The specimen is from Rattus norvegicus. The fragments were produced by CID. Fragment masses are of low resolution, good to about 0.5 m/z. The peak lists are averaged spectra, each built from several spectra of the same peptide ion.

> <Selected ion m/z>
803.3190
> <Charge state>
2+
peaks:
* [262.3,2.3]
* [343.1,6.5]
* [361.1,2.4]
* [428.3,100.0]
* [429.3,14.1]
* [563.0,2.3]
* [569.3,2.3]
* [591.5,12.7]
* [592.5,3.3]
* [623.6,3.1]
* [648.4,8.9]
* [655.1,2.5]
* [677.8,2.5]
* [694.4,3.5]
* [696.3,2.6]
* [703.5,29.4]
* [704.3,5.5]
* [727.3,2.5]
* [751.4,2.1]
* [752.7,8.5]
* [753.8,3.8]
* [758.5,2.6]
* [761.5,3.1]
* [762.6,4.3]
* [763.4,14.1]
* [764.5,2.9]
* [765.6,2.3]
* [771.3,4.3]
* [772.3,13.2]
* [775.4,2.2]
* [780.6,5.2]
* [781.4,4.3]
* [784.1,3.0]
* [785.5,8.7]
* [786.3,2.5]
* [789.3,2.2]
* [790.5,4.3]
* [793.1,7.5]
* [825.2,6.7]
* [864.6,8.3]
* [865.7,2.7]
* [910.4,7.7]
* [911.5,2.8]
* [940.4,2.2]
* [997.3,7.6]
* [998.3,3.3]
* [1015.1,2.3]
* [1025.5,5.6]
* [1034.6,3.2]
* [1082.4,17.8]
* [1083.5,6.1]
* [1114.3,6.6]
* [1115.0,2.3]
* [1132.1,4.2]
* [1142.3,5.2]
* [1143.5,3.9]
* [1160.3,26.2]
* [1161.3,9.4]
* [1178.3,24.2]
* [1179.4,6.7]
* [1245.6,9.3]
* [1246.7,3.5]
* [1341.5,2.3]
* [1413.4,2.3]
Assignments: 428.3 is y4; 703.5 is y12++; 1160.3 is b10-H2O; 1178.3 is b10; 1082.4 is y10; 763.4 is y7; 429.3 is y4 isotope; 591.5 is y5; 1161.3 is b10-H2O isotope; 1245.6 is y11; 648.4 is y6; 910.4 is y8; 997.3 is b9-H2O; 1179.4 is b10 isotope; 825.2 is b7-H2O; 343.1 is b3-H2O; 1083.5 is y10 isotope; 1025.5 is y9; 1246.7 is y11 isotope; 998.3 is b9-H2O isotope; 592.5 is y5 isotope; 764.5 is y7 isotope; 911.5 is y8 isotope; 696.3 is b6; 361.1 is b3; 940.4 is b8-H2O
Candidate sequences: {"EAC[Carbamidomethyl]YGDM[Oxidation]DGYPGVR": "high, 99%"}
PTMs: carbamidomethylation on C3 and oxidation on M7 | Elemental formula: C66H96N18O25S2 | Explained intensity: 69% | Species: Rattus norvegicus